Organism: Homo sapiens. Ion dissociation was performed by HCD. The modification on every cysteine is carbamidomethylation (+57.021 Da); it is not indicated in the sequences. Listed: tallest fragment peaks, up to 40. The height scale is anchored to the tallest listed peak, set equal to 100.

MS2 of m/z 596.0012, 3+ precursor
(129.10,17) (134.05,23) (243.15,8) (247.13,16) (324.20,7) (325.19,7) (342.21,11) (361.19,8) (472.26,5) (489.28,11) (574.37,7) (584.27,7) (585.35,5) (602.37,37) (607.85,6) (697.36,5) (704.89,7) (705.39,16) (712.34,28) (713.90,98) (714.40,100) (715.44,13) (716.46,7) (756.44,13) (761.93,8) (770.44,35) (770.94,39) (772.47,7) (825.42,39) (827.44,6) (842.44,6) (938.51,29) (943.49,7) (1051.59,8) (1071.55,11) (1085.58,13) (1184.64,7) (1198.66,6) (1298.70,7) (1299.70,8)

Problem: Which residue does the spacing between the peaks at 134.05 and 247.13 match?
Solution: With a residue mass of 113.08, leucine or isoleucine (L/I) matches the gap of 113.08.

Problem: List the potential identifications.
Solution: KNVFIIGATNRPDIID
Estimated probability: 99%

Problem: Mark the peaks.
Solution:
134.05: y1
243.15: b2
247.13: y2
324.20: b3-H2O
325.19: b3-NH3
342.21: b3
361.19: int. NVF
472.26: b4-NH3
489.28: b4
574.37: a5
602.37: b5
607.85: b11^2+
704.89: b13-H2O^2+
705.39: b13-NH3^2+
713.90: b13^2+
714.40: b13^2+ M+1
761.93: b14-NH3^2+
770.44: b14^2+
770.94: b14^2+ M+1
772.47: b7
842.44: y7
943.49: y8
1071.55: y10